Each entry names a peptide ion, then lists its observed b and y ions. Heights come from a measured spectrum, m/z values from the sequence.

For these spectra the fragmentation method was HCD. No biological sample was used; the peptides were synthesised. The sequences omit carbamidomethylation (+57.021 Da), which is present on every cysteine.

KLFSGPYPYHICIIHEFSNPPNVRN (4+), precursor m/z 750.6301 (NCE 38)
133.061 405 y1
242.186 107 b2
300.167 76 y5(2+)
348.693 190 y6(2+)
388.230 49 y3
389.255 54 b3
502.273 71 y4
533.308 75 b5
595.803 95 b10(2+)
599.326 488 y5
609.652 50 b15(3+)
696.379 999 y6
732.361 191 b12(2+)
788.903 89 b13(2+)
793.424 201 b7
810.422 189 y7
897.454 296 y8
1044.522 220 y9
1053.540 117 b9
1173.565 142 y10
1310.624 82 y11

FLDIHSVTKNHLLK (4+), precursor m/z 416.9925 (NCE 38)
147.113 999 y1
187.144 81 y3(2+)
255.674 84 y4(2+)
260.197 436 y2
261.160 141 b2
373.281 162 y3
376.187 136 b3
392.900 113 y10(3+)
427.266 92 y7(2+)
489.271 124 b4
510.340 197 y4
520.317 132 y9(2+)
521.290 67 b9(2+)
588.846 167 y10(2+)
624.383 227 y5
853.525 226 y7
952.594 88 y8
1039.626 198 y9

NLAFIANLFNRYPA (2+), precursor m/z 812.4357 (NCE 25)
187.108 999 y2
228.134 760 b2
299.171 780 b3
350.171 129 y3
446.240 555 b4
506.272 142 y4
559.324 239 b5
620.315 213 y5
630.361 129 b6
637.854 417 b11(2+)
744.404 64 b7
767.383 403 y6
857.488 127 b8
880.468 155 y7
1004.556 23 b9
1065.548 679 y9
1178.632 406 y10
1274.700 135 b11
1325.700 275 y11
1396.737 155 y12
1437.764 399 b12

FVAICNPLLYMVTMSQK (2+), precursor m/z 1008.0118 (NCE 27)
147.113 23 y1
247.144 555 b2
275.171 32 y2
318.181 999 b3
362.203 190 y3
431.265 148 b4
493.244 123 y4
591.296 63 b5
594.292 366 y5
655.846 59 y11(2+)
693.360 183 y6
705.339 63 b6
712.867 11 y12(2+)
792.883 19 y13(2+)
802.392 20 b7
824.400 276 y7
849.425 13 y14(2+)
884.943 17 y15(2+)
915.476 40 b8
934.478 7 y16(2+)
987.464 494 y8
1028.560 25 b9
1100.548 230 y9
1191.623 16 b10
1213.632 89 y10
1310.685 883 y11
1322.664 11 b11
1421.732 4 b12
1424.728 329 y12
1584.758 440 y13
1697.842 70 y14
1768.879 77 y15

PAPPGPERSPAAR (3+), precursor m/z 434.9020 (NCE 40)
169.097 144 b2
175.119 189 y1
317.193 12 y3
329.193 32 y6(2+)
414.246 46 y4
420.224 10 b5
442.241 78 y8(2+)
470.752 225 y9(2+)
501.278 67 y5
519.278 999 y10(2+)
567.804 371 y11(2+)
603.323 113 y12(2+)

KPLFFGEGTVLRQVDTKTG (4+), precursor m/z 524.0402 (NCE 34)
177.087 252 y2
226.155 139 b2
261.132 22 y5(2+)
305.182 135 y3
317.192 17 b5(2+)
339.239 253 b3
345.702 34 b6(2+)
372.884 40 y10(3+)
406.230 330 y4
452.746 88 y8(2+)
486.307 999 b4
509.288 684 y9(2+)
521.257 114 y5
558.822 428 y10(2+)
563.310 31 b15(3+)
609.346 190 y11(2+)
633.376 275 b5
637.857 477 y12(2+)
673.374 39 b18(3+)
673.385 39 b12(2+)
690.397 418 b6
702.378 70 y13(2+)
730.889 110 y14(2+)
737.414 25 b13(2+)
819.440 152 b7
876.461 96 b8
904.485 41 y8
977.509 48 b9
1017.569 36 y9

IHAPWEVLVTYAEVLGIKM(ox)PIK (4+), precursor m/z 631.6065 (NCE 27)
147.113 23 y1
251.150 38 b2
303.163 27 b5(2+)
322.187 67 b3
357.250 31 y3
367.685 89 b6(2+)
417.219 232 b7(2+)
473.761 157 b8(2+)
493.614 22 y13(3+)
504.285 20 y4
507.823 26 y9(2+)
523.295 78 b9(2+)
572.344 50 y10(2+)
573.819 29 b10(2+)
605.319 73 b5
607.862 211 y11(2+)
632.380 341 y5
689.394 401 y12(2+)
734.362 424 b6
739.918 999 y13(2+)
758.425 26 y20(3+)
789.452 739 y14(2+)
802.486 118 y7
833.430 545 b7
845.994 322 y15(2+)
895.528 89 y16(2+)
915.570 66 y8
946.515 233 b8
946.519 233 b17(2+)